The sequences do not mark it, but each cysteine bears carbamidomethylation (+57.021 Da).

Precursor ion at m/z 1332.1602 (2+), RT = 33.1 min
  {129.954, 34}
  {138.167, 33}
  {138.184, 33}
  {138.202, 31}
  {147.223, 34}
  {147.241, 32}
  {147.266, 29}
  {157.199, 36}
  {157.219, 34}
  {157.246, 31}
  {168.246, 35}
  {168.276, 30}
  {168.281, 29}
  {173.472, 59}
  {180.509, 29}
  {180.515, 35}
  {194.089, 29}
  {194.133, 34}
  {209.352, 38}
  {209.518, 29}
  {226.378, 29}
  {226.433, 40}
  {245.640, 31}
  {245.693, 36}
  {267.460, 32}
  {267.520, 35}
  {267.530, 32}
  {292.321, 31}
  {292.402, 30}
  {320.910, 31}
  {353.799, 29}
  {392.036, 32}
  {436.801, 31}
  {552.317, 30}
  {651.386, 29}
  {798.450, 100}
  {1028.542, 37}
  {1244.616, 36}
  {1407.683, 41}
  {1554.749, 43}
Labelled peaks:
798.45: y7
1028.54: y9
1244.62: y11
1407.68: y12
1554.75: y13
552.32: b6
651.39: b7
Putative peptide: AGINPVVCINAFYTDTEPEINAVR - 90%
Modified residues: only the fixed ones
Formula: C117H183N31O38S
Calculated mass: 2662.3061 Da
Intensity explained: 22%
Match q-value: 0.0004
Source protein: Formate--tetrahydrofolate ligase (ftsH, Q1PUK7)
Protein positions: 400-423
Protein's organism: Kuenenia stuttgartiensis
Observed mass: 2662.306 Da
Residues whose order the peaks leave open: A1-V6, C8-A11, T14-D15, T16-E17, P18-R24

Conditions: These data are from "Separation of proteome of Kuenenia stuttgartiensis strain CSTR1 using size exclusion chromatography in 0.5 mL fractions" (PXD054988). Material from Candidatus Kuenenia stuttgartensis was analysed. Experimental condition: run type: fraction series; strain: CSTR1; material: cell extract; extract: size exclusion fraction F4 (0.5 mL); fraction: F4. Proteins were proteolysed with trypsin. Fragment spectra were generated by HCD and measured on Orbitrap Fusion.